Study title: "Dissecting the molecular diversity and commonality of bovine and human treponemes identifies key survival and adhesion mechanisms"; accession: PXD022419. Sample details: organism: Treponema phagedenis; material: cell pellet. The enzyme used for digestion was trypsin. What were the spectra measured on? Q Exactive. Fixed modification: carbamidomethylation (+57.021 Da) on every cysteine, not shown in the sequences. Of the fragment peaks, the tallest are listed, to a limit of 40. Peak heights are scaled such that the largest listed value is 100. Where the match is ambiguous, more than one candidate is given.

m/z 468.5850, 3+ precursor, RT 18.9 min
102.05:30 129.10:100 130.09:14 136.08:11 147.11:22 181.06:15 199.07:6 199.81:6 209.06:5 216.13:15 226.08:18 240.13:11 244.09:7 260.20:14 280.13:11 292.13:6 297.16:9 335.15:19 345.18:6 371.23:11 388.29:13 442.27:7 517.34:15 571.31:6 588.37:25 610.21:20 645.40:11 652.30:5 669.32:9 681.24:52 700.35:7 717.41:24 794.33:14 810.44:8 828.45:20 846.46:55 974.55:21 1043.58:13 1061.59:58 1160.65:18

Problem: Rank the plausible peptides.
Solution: ENVSKEEAEKIK
Conf.: secure

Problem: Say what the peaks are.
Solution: {"102.05": "a1", "129.10": "y1-18", "130.09": "y1-17", "147.11": "y1", "216.13": "SK internal", "226.08": "b2-18", "244.09": "b2", "260.20": "y2", "345.18": "SKE internal", "371.23": "EKI internal", "388.29": "y3", "442.27": "AEKI internal", "517.34": "y4", "588.37": "y5", "669.32": "b6-18", "717.41": "y6", "828.45": "y7-18", "846.46": "y7", "974.55": "y8", "1043.58": "y9-18", "1061.59": "y9", "1160.65": "y10"}

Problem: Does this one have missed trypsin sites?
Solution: No cut occurred after K5 and K10, so the count is 2.

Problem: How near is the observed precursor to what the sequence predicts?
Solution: The theoretical m/z is 468.5841, which gives an error of +2.0 ppm.

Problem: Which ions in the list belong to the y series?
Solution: y1, y2, y3, y4, y5, y6, y7, y8, y9 and y10.

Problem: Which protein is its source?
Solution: Large ribosomal subunit protein bL12 (rplL, A0A0B7GZL7, Treponema phagedenis), residues 105 to 116 (other genes whose proteins hold it: 1).